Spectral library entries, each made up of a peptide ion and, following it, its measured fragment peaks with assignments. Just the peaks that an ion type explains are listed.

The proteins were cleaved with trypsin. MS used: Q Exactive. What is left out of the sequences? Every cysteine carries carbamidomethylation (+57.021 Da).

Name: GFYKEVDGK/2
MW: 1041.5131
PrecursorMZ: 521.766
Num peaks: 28
101.108 3 imm K
120.082 73 imm F
129.103 100 y1-H2O
130.087 22 y1-NH3
136.076 91 imm Y
147.113 23 y1
177.103 75 a2
186.124 13 y2-H2O
187.108 7 y2-NH3
204.135 59 y2
205.097 7 b2
240.135 6 int(KE-H2O)
258.146 2 int(KE)
292.167 12 int(YK)
301.151 3 y3-H2O
319.162 22 y3
357.214 3 int(KEV)
400.218 2 y4-H2O
403.196 2 int(YKE-H2O)
418.230 10 y4
421.206 7 int(YKE)
472.240 5 int(KEVD)
529.260 9 y5-H2O
547.273 25 y5
625.303 5 b5
657.351 2 y6-H2O
675.368 22 y6
838.428 11 y7
Probability: 0.99

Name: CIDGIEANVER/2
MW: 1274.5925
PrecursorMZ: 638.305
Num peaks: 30
112.087 2 imm R-NH3
133.044 20 a1
158.093 3 y1-NH3
175.120 17 y1
186.088 5 int(AN)
215.140 1 int(IE-CO)
243.135 1 int(IE)
246.128 100 a2
274.124 8 b2
285.157 1 int(ANV)
287.135 4 y2-NH3
297.121 2 int(EAN-H2O)
304.163 3 y2
315.132 3 int(EAN)
371.140 1 b3-H2O
386.206 3 y3-NH3
389.150 5 b3
403.231 2 y3
446.170 3 b4
500.247 3 y4-NH3
517.273 4 y4
571.288 6 y5-NH3
588.313 19 y5
699.339 6 y6-H2O
717.355 30 y6
830.440 6 y7
887.461 40 y8
984.481 3 y9-H2O
1002.489 62 y9
1115.566 3 y10
Probability: 0.99

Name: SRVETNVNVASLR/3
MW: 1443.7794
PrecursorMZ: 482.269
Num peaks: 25
102.056 6 imm E
112.088 5 imm R-NH3
158.093 17 y1-NH3
173.130 11 int(SL-CO)
175.119 59 y1
186.124 15 int(NV-CO)
201.123 10 int(SL)
214.120 9 int(NV)
288.203 7 y2
343.206 23 b3
358.209 4 y3-NH3
375.237 36 y3
444.257 6 a4
446.273 74 y4
472.256 24 b4
487.275 14 y9++
545.346 28 y5
555.286 10 b5-H2O
573.302 13 b5
642.360 14 y6-NH3
659.384 56 y6
687.344 100 b6
758.419 30 a7
786.414 13 b7
900.456 19 b8
Probability: 0.99

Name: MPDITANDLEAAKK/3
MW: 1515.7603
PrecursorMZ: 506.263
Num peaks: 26
102.056 8 imm E
104.054 44 imm M
129.103 100 y1-H2O
130.087 11 y1-NH3
147.113 18 y1
257.197 4 y2-H2O
275.208 18 y2
301.114 4 int(AND)
326.172 19 int(PDI)
344.128 17 b3
346.246 11 y3
417.283 23 y4
427.220 7 int(PDIT)
429.216 8 a4
457.213 6 b4
528.318 14 y5-H2O
540.252 6 b5-H2O
546.327 29 y5
558.263 5 b5
629.302 5 b6
659.408 10 y6
774.440 7 y7
858.364 8 b8
888.479 7 y8
959.506 5 y9
1060.578 6 y10
Probability: 0.99

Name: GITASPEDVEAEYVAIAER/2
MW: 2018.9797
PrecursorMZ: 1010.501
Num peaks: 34
136.076 2 imm Y
143.119 22 a2
145.097 5 int(TA-CO)
155.083 8 int(TA-H2O)
171.114 13 b2
173.093 13 int(TA)
175.120 15 y1
199.108 7 int(PE-CO)
201.088 3 int(EA)
227.103 11 int(PE)
254.151 26 b3-H2O
260.125 6 int(TAS)
272.160 14 b3
325.188 14 b4-H2O
342.131 30 int(PED)
375.201 13 y3
402.238 5 a5
412.221 3 b5-H2O
429.160 3 int(SPED)
430.230 3 b5
441.198 7 int(PEDV)
488.284 3 y4
559.323 14 y5
658.390 10 y6
821.453 21 y7
950.498 14 y8
1021.539 26 y9
1150.576 42 y10
1249.642 30 y11
1364.662 27 y12
1475.697 3 y13-H2O
1493.722 8 y13
1590.767 100 y14
1677.786 10 y15
Probability: 0.99